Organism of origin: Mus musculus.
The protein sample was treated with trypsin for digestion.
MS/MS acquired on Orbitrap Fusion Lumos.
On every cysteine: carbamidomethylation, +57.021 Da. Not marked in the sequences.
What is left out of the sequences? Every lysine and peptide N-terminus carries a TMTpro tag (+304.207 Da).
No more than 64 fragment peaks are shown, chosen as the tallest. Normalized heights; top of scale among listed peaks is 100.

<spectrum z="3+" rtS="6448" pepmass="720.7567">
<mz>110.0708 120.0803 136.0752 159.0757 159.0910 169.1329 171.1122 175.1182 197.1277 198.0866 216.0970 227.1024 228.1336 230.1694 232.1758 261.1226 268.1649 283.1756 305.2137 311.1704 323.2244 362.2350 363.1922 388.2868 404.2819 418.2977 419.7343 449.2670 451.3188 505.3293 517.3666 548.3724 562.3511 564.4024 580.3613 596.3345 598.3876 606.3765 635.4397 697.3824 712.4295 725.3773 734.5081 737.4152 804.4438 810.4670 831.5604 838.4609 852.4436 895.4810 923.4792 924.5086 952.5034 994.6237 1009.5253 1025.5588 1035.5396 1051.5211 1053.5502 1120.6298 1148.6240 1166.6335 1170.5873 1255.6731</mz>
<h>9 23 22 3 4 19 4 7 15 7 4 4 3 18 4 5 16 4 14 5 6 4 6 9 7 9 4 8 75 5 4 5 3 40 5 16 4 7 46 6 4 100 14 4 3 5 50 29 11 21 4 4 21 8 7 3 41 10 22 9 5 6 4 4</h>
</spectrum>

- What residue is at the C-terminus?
  Lysine (K).

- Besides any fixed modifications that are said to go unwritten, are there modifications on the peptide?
  No reportable modification.

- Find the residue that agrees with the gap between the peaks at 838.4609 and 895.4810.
  The gap amounts to 57.0201; the matching residue is glycine (G) at residue mass 57.0215.

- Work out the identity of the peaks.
  b4 = 725.3773; y1 = 451.3188; y5 = 831.5604; y3 = 635.4397; b8-H2O = 1035.5396; y2 = 564.4024; b5 = 838.4609; immonium F = 120.0803; b8 = 1053.5502; immonium Y = 136.0752; b7 = 952.5034; b6 = 895.4810; internal PV-CO = 169.1329; b3 = 596.3345; internal PVA = 268.1649; internal PV = 197.1277; whole tag = 305.2137; y4 = 734.5081; y6 = 994.6237; b2 = 449.2670; internal GGT-H2O = 198.0866; b9 = 1166.6335; a4 = 697.3824; a5 = 810.4670; b9-H2O = 1148.6240; internal YP = 261.1226; b1 = 362.2350; internal IG = 171.1122; internal GGT = 216.0970; a7 = 924.5086; internal GT = 159.0757; internal IGG = 228.1336; a8 = 1025.5588

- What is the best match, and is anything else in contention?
  GSFEIGGTIYPVAIK (confidence 0.99)

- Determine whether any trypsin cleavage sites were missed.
  Count: 0.

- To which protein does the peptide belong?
  Glycerol-3-phosphate acyltransferase 3 (Gpat3, Q8C0N2), residues 318 to 332.